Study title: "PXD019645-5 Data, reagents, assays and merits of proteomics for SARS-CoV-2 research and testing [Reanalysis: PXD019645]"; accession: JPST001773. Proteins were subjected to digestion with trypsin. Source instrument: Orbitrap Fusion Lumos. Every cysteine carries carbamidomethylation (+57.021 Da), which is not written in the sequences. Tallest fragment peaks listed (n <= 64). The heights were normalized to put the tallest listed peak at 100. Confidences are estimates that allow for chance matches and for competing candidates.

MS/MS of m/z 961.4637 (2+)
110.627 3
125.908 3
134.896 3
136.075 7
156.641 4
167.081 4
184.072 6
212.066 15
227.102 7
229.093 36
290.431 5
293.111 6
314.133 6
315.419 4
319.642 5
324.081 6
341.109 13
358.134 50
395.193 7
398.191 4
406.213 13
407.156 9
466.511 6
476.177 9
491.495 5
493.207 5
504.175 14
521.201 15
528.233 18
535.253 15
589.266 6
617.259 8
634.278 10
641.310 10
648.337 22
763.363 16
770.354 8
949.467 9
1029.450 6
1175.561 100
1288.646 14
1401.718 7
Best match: NNEYLLPESVDLECVK
P(correct): 0.99
Not ruled out: nothing close
Formula: C83H132N20O30S
Monoisotopic mass: 1920.9139 Da
Error: -0.5 ppm
Neutral mass: 1920.913 Da
Assigned peaks: 136.075 -> imm Y, 212.066 -> b2-17, 227.102 -> internal PE, 229.093 -> b2, 293.111 -> internal EY, 314.133 -> internal PES, 341.109 -> b3-17, 358.134 -> b3, 406.213 -> y3, 407.156 -> internal NEY, 493.207 -> a4, 504.175 -> b4-17, 521.201 -> b4, 528.233 -> internal PESVD, 535.253 -> y4, 617.259 -> b5-17, 634.278 -> b5, 641.310 -> internal PESVDL, 648.337 -> y5, 763.363 -> y6, 949.467 -> y8, 1175.561 -> y10, 1288.646 -> y11, 1401.718 -> y12